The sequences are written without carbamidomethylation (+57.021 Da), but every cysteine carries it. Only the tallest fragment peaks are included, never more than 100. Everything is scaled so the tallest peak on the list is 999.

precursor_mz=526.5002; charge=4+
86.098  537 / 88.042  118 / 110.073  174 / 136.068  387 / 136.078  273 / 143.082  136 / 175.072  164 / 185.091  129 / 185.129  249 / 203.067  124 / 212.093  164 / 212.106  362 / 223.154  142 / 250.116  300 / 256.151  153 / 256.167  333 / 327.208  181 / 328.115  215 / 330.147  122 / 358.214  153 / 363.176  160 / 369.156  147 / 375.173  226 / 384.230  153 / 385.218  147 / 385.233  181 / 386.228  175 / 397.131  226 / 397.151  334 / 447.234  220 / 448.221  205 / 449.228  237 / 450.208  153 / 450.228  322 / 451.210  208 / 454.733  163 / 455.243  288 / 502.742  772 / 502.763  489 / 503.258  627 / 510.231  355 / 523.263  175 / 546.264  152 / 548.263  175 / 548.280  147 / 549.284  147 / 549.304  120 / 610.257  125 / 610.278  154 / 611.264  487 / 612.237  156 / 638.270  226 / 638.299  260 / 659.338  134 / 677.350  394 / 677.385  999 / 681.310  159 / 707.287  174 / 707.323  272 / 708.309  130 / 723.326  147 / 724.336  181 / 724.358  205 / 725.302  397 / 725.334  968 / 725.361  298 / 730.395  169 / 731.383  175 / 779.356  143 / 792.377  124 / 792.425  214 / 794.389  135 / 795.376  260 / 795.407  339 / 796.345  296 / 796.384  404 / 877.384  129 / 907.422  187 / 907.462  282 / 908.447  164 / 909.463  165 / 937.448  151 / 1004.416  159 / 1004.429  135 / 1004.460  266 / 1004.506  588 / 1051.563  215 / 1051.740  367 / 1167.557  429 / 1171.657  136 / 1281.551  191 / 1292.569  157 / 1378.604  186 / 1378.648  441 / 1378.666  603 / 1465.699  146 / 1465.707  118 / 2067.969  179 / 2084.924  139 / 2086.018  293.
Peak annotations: 358.21 is y3 | 677.39 is y5 | 792.38 is y6 | 907.42 is y7 | 1004.46 is y8 | 502.74 is y8++ | 1167.56 is y9 | 1281.55 is y10 | 1378.65 is y11 | 1465.70 is y12 | 203.07 is b2 | 397.15 is b4 | 510.23 is b5 | 638.30 is b6 | 725.33 is b7 | 363.18 is b7++ | 681.31 is y11-NH3++ | 724.34 is y12-H2O++ | 707.32 is b7-H2O | 708.31 is b7-NH3 | 88.04 is a1 | 175.07 is a2 | 369.16 is a4 | 328.12 is internal PDD | 375.17 is internal PNY | 86.10 is L/I immonium | 110.07 is H immonium | 136.08 is Y immonium
What it could be:
- DSGHIQSPNYPDDYRPNK (confidence 90%)
Modified residues: none
Elemental formula: C90H131N27O32
Precursor mass error: +12.5 ppm

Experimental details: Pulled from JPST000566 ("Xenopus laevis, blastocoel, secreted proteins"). Sampled organism(s): Xenopus laevis. Protease: trypsin.